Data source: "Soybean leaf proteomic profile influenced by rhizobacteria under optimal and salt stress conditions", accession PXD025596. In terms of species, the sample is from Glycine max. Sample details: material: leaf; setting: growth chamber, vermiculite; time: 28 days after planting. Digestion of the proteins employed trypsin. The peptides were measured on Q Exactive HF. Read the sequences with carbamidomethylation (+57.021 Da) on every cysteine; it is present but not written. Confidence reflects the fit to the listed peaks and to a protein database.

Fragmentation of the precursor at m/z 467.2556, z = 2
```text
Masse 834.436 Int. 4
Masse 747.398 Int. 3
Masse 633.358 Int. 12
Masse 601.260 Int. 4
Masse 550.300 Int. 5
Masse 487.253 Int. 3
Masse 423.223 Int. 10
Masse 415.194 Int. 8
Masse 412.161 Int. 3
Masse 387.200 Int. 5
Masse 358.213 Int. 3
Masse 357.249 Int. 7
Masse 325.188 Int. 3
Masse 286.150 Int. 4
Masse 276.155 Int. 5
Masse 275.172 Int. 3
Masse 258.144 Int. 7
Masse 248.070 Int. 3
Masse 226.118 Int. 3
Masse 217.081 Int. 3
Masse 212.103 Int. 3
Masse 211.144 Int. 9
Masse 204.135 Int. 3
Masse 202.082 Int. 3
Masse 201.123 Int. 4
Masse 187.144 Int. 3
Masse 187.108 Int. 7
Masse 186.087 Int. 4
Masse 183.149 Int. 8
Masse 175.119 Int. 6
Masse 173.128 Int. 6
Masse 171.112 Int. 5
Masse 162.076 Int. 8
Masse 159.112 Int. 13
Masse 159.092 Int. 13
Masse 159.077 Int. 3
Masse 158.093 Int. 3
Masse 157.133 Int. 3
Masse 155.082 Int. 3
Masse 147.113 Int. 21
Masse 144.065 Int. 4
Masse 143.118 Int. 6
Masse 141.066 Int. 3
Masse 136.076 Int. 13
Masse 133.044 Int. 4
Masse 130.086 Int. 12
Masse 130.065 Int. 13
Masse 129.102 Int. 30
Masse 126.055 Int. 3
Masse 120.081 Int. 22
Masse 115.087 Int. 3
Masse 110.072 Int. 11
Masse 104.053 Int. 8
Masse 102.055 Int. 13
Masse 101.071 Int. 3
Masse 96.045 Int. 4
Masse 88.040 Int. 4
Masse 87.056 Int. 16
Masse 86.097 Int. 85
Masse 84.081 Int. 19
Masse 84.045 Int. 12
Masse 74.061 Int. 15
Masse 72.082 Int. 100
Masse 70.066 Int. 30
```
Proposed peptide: VSNPLFEK
Est. probability: 99%
Backbone bonds with an ion: 6 of 7
Observed mass: 932.497 Da
Assignments:
- P immonium, 70.066
- V immonium, 72.082
- E-H2O immonium, 84.045
- K-NH3 immonium, 84.081
- L/I immonium, 86.097
- N immonium, 87.056
- E immonium, 102.055
- F immonium, 120.081
- y1-H2O, 129.102
- y1-NH3, 130.086
- y1, 147.113
- a2, 159.112
- int PL-CO, 183.149
- b2, 187.108
- int SN, 202.082
- int PL, 211.144
- int NP, 212.103
- y2-H2O, 258.144
- y2, 276.155
- int NPL, 325.188
- int PLF, 358.213
- y3, 423.223
- int PLFE, 487.253
- y5, 633.358
- y6, 747.398
- y7, 834.436